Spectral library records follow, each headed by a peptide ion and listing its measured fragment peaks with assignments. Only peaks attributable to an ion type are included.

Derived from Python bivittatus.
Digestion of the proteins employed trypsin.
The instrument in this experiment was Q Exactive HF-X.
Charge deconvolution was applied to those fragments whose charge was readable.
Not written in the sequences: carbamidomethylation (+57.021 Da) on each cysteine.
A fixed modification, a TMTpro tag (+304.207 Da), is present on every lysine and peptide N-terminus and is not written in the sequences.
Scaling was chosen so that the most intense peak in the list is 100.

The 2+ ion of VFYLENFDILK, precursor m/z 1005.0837
120.081 9 F immonium
136.076 7 Y immonium
244.093 3 int. EN
262.119 3 int. NF
305.215 32 tag ion
376.288 34 a1
377.146 3 int. NFD
404.283 82 b1
451.320 93 y1
506.188 3 int. ENFD
523.357 4 a2
551.351 43 b2
564.404 52 y2
677.489 32 y3
686.421 15 a3
714.415 55 b3
792.515 19 y4
799.505 6 a4
827.499 32 b4
939.583 12 y5
956.541 39 b5
1042.593 3 a6
1053.626 25 y6
1070.585 24 b6
1164.663 5 y7-H2O
1182.669 20 y7
1189.660 3 a7
1217.651 15 b7
1295.754 14 y8
1315.660 3 b8-NH3
1332.679 60 b8
1417.767 4 a9
1445.764 24 b9
1458.816 10 y9
1558.846 13 b10
1605.885 25 y10
2009.161 100 parent
Conf.: almost certain

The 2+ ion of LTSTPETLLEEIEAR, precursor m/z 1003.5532
158.092 1 y1-NH3
175.119 9 y1
229.130 1 y2-NH3
246.156 10 y2
305.215 8 tag ion
390.304 6 a1
418.299 14 b1
488.283 4 y4
519.347 5 b2
606.379 6 b3
617.326 4 y5
679.432 2 a4
689.416 3 b4-H2O
707.426 8 b4
859.452 2 y7
933.521 2 b6
972.533 2 y8
1034.564 2 b7
1073.582 5 y9
1147.651 1 b8
1299.680 18 y11
1389.773 2 b10
1400.724 4 y12
1487.762 6 y13
1518.819 1 b11
1588.808 15 y14
1760.944 2 b13
2006.098 100 parent
Conf.: almost certain

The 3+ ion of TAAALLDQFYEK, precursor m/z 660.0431
120.081 17 F immonium
136.076 14 Y immonium
199.180 2 int. LL-CO
201.123 2 int. LD-CO
227.175 2 int. LL
229.118 8 int. LD
244.093 10 int. DQ
265.118 2 int. YE-CO
293.113 2 int. YE
305.214 6 tag ion
342.202 6 int. LLD
357.177 5 int. LDQ
391.161 2 int. DQF
406.262 4 b1
451.320 36 y1
477.299 6 b2
520.342 2 a3
548.337 23 b3
562.352 8 y2-H2O
580.362 38 y2
591.378 2 a4
619.373 100 b4
704.463 4 a5
725.413 2 y3-H2O
732.457 95 b5
743.426 43 y3
845.541 16 b6
890.495 13 y4
960.568 16 b7
1001.526 3 y5-NH3
1018.554 1 y5
1088.627 6 b8
1133.579 2 y6
1235.694 3 b9
Conf.: almost certain

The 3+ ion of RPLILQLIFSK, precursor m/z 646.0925
120.081 12 F immonium
242.150 4 int. LQ
305.214 10 tag ion
355.234 3 int. ILQ
451.320 23 y1
461.315 4 b1
538.352 34 y2
640.416 3 parent-NH3³⁺
654.426 5 b3-NH3
685.420 53 y3
756.542 10 a4
767.510 10 b4-NH3
784.535 4 b4
798.504 16 y4
880.593 6 b5-NH3
897.621 13 b5
911.587 6 y5
997.683 18 a6
1008.652 3 b6-NH3
1025.679 100 b6
1110.769 41 a7
1138.763 87 b7
1223.853 26 a8
1251.847 56 b8
1370.919 9 a9
1398.913 22 b9
1457.947 5 y10-H2O
1485.938 6 b10
Conf.: almost certain

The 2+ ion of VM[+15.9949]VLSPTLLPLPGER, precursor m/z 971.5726
175.119 84 y1
305.215 61 tag ion
376.288 69 a1
404.283 100 b1
441.209 34 y4-NH3
458.236 27 y4
487.320 23 b2-CH4SO
551.319 20 b2
586.389 28 b3-CH4SO
650.386 18 b3
668.372 42 y6
699.473 25 b4-CH4SO
763.471 22 b4
786.506 24 b5-CH4SO
1092.642 86 y10
1179.675 77 y11
1210.775 13 b9-CH4SO
1391.827 27 y13
Conf.: almost certain

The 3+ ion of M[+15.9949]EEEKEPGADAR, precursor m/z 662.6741
158.092 4 y1-NH3
175.119 14 y1
229.130 4 y2-NH3
246.156 100 y2
305.215 6 tag ion
341.145 3 int. PGAD
586.294 33 y6
646.336 3 b3-CH4SO
715.337 3 y7
775.379 3 b4-CH4SO
1147.639 3 y8
1207.682 5 b5-CH4SO
1276.681 4 y9
1336.723 21 b6-CH4SO
1372.725 2 a6
1400.721 9 b6
1405.727 3 y10
1534.767 6 y11
1676.861 53 b10-CH4SO
Conf.: almost certain